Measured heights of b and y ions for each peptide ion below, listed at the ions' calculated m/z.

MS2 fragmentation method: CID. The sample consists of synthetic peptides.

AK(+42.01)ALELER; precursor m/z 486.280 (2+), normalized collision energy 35
175.119 30 y(1)
242.150 350 b(2)
304.162 60 y(2)
313.187 310 b(3)
417.246 110 y(3)
426.271 70 b(4)
450.761 110 y(7)++
546.288 180 y(4)
555.314 40 b(5)
659.372 400 y(5)
668.398 30 b(6)
730.409 999 y(6)
797.440 30 b(7)

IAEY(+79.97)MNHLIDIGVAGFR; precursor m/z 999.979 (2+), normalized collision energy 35
314.171 10 b(3)
322.187 20 y(2)
379.209 80 y(3)
450.246 150 y(4)
549.314 40 y(5)
557.201 50 b(4)
583.259 20 b(9)++
599.341 20 y(11)++
606.336 480 y(6)
640.773 10 b(10)++
688.241 30 b(5)
697.315 40 b(11)++
719.420 999 y(7)
721.882 30 y(13)++
725.825 20 b(12)++
775.360 10 b(13)++
802.284 80 b(6)
810.878 20 b(14)++
834.447 779 y(8)
839.389 20 b(15)++
843.397 230 y(14)++
907.918 150 y(15)++
912.923 50 b(16)++
939.343 360 b(7)
943.437 130 y(16)++
947.531 569 y(9)
1052.427 410 b(8)
1060.615 400 y(10)
1165.511 430 b(9)
1197.674 250 y(11)
1280.538 819 b(10)
1311.717 230 y(12)
1393.622 370 b(11)
1442.757 80 y(13)
1450.644 70 b(12)
1549.712 180 b(13)
1620.749 110 b(14)
1677.771 30 b(15)
1685.787 10 y(14)
1824.839 60 b(16)

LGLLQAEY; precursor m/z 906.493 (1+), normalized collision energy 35
284.197 70 b(3)
311.124 30 y(2)
382.161 20 y(3)
397.281 100 b(4)
510.219 210 y(4)
525.340 310 b(5)
596.377 390 b(6)
623.304 130 y(5)
725.419 999 b(7)
736.388 40 y(6)
793.409 20 y(7)

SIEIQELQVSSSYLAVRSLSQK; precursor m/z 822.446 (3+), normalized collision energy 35
330.166 80 b(3)
409.248 10 y(7)++
443.250 70 b(4)
475.287 20 y(4)
501.309 20 y(9)++
562.320 10 y(5)
571.309 40 b(5)
582.840 20 y(10)++
626.356 30 y(11)++
669.872 60 y(12)++
700.351 100 b(6)
713.388 220 y(13)++
718.421 30 y(6)
762.923 220 y(14)++
813.435 270 b(7)
826.952 100 y(15)++
883.494 330 y(16)++
888.526 40 y(8)
941.494 50 b(8)
948.015 529 y(17)++
952.510 20 b(17)++
1001.610 30 y(9)
1012.045 999 y(18)++
1040.562 50 b(9)
1052.568 30 b(19)++
1068.587 589 y(19)++
1096.084 20 b(20)++
1127.594 30 b(10)
1133.108 829 y(20)++
1160.113 30 b(21)++
1164.674 10 y(10)
1189.650 20 y(21)++
1214.626 10 b(11)

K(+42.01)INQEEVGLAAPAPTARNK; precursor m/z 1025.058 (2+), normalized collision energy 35
398.240 30 b(3)
417.257 20 y(3)
488.294 20 y(4)
526.298 50 b(4)
527.282 20 b(9)++
655.341 50 b(5)
682.364 20 b(13)++
686.394 290 y(6)
757.432 50 y(7)
762.412 10 y(15)++
781.415 20 b(15)++
784.384 50 b(6)
826.442 30 y(16)++
854.484 999 y(8)
883.452 370 b(7)
894.984 20 b(17)++
925.521 599 y(9)
940.473 100 b(8)
952.005 30 b(18)++
996.559 400 y(10)
1053.557 60 b(9)
1109.643 100 y(11)
1124.595 130 b(10)
1166.664 450 y(12)
1195.632 170 b(11)
1265.732 190 y(13)
1292.684 10 b(12)
1363.722 40 b(13)
1394.775 150 y(14)
1523.818 80 y(15)
1651.876 30 y(16)
1765.919 40 y(17)
1788.960 10 b(17)

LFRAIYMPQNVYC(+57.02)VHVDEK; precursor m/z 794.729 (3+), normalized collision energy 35
276.155 207 y(2)
363.693 19 y(6)++
391.182 151 y(3)
417.261 57 b(3)
443.708 19 y(7)++
448.247 38 b(7)++
488.298 38 b(4)
490.251 132 y(4)
496.773 38 b(8)++
525.240 151 y(8)++
560.802 75 b(9)++
574.774 94 y(9)++
601.382 207 b(5)
617.824 245 b(10)++
627.310 339 y(5)
631.795 151 y(10)++
667.358 490 b(11)++
695.825 75 y(11)++
726.378 245 y(6)
744.351 792 y(12)++
748.890 151 b(12)++
764.445 528 b(6)
809.871 38 y(13)++
878.439 57 b(14)++
886.409 339 y(7)
891.403 57 y(14)++
895.486 999 b(7)
946.969 75 b(15)++
947.945 302 y(15)++
983.464 38 y(16)++
992.539 38 b(8)
996.503 264 b(16)++
1049.472 905 y(8)
1061.514 38 y(17)++
1120.597 302 b(9)
1135.048 19 y(18)++
1148.541 94 y(9)
1234.640 57 b(10)
1262.583 132 y(10)
1333.708 75 b(11)
1487.695 57 y(12)

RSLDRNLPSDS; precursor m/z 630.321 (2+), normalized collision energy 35
314.680 20 b(5)++
371.701 20 b(6)++
405.162 50 y(4)
428.243 30 b(7)++
472.251 170 b(4)
508.754 10 y(9)++
518.246 20 y(5)
520.286 30 b(9)++
552.270 30 y(10)++
577.799 999 b(10)++
788.390 130 y(7)
855.480 10 b(7)
1103.533 10 y(10)

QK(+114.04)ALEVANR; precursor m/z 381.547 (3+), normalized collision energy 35
175.119 30 y(1)
180.603 50 y(3)++
230.137 420 y(4)++
278.166 70 b(4)++
289.162 220 y(2)
294.659 40 y(5)++
342.687 539 b(5)++
351.201 30 y(6)++
360.199 999 y(3)
371.204 40 b(2)
392.222 310 b(6)++
427.740 140 b(7)++
442.241 30 b(3)
459.267 619 y(4)
484.762 30 b(8)++
507.788 20 y(8)++
555.325 40 b(4)
588.310 60 y(5)
684.367 160 b(5)
783.436 20 b(6)

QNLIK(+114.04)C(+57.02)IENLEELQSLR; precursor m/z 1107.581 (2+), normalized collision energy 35
356.193 70 b(3)
375.235 360 y(3)
469.277 110 b(4)
503.294 480 y(4)
616.378 679 y(5)
711.415 80 b(5)
735.375 10 b(11)++
745.420 739 y(6)
752.377 10 y(12)++
799.896 10 b(12)++
856.438 70 b(13)++
871.445 40 b(6)
873.446 709 y(13)++
874.463 999 y(7)
920.467 30 b(14)++
929.988 110 y(14)++
984.530 110 b(7)
986.530 170 y(15)++
987.547 480 y(8)
1020.525 20 b(16)++
1043.552 460 y(16)++
1101.590 100 y(9)
1113.572 20 b(8)
1227.615 50 b(9)
1230.632 739 y(10)
1340.699 90 b(10)
1343.717 330 y(11)
1469.742 80 b(11)
1503.747 939 y(12)
1598.784 70 b(12)
1711.868 100 b(13)
1745.885 380 y(13)
1839.927 60 b(14)
1858.969 50 y(14)
1972.053 10 y(15)

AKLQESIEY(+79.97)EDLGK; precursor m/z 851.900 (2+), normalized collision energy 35
313.223 110 b(3)
317.218 270 y(3)
385.724 30 b(7)++
432.245 160 y(4)
441.282 140 b(4)
467.184 30 y(7)++
523.726 20 y(8)++
561.288 180 y(5)
567.242 10 y(9)++
570.325 230 b(5)
571.760 50 b(9)++
631.763 70 y(10)++
636.281 60 b(10)++
657.357 80 b(6)
693.795 80 b(11)++
695.792 100 y(11)++
750.337 40 b(12)++
752.334 320 y(12)++
770.441 380 b(7)
778.848 160 b(13)++
804.318 539 y(6)
816.382 290 y(13)++
899.483 220 b(8)
933.360 400 y(7)
1046.444 350 y(8)
1133.476 999 y(9)
1142.513 170 b(9)
1262.519 360 y(10)
1271.556 140 b(10)
1386.583 659 b(11)
1390.577 50 y(11)
1499.667 330 b(12)
1503.661 519 y(12)
1556.688 160 b(13)

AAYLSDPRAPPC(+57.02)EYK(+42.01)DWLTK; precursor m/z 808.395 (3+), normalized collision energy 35
306.145 70 b(3)
419.229 60 b(4)
498.263 10 y(7)++
506.261 20 b(5)
547.324 30 y(4)
621.288 80 b(6)
662.351 30 y(5)
691.326 10 y(10)++
714.832 20 b(13)++
739.853 130 y(11)++
775.371 30 y(12)++
796.364 50 b(14)++
832.456 30 y(6)
853.422 20 y(13)++
874.442 20 b(8)
881.417 50 b(15)++
901.948 999 y(14)++
938.930 30 b(16)++
945.479 60 b(9)
959.462 170 y(15)++
995.520 20 y(7)
1002.978 739 y(16)++
1031.970 20 b(17)++
1059.520 290 y(17)++
1088.512 40 b(18)++
1124.562 20 y(8)
1139.584 30 b(11)
1141.052 160 y(18)++

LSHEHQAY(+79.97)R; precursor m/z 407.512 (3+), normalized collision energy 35
175.119 30 y(1)
201.123 106 b(2)
302.646 91 b(5)++
309.126 91 y(4)++
338.182 61 b(3)
366.675 182 b(6)++
377.655 45 y(5)++
402.193 393 b(7)++
418.149 106 y(2)
442.177 121 y(6)++
467.225 30 b(4)
489.186 212 y(3)
510.706 999 y(7)++
523.708 15 b(8)++
554.222 878 y(8)++
604.284 136 b(5)
617.244 15 y(4)
754.303 45 y(5)

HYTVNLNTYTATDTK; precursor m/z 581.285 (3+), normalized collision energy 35
248.160 500 y(2)
301.130 71 b(2)
363.187 71 y(3)
364.690 250 b(6)++
400.195 143 y(7)++
421.711 107 b(7)++
450.719 178 y(8)++
464.235 250 y(4)
472.235 999 b(8)++
501.246 107 b(4)
507.741 107 y(9)++
535.272 357 y(5)
553.767 214 b(9)++
564.283 214 y(10)++
604.291 285 b(10)++
615.289 535 b(5)
636.320 892 y(6)
639.809 71 b(11)++
690.333 178 b(12)++
728.373 357 b(6)
747.847 36 b(13)++
798.370 143 b(14)++
799.383 500 y(7)
842.416 357 b(7)
900.431 214 y(8)
943.463 107 b(8)
1014.474 71 y(9)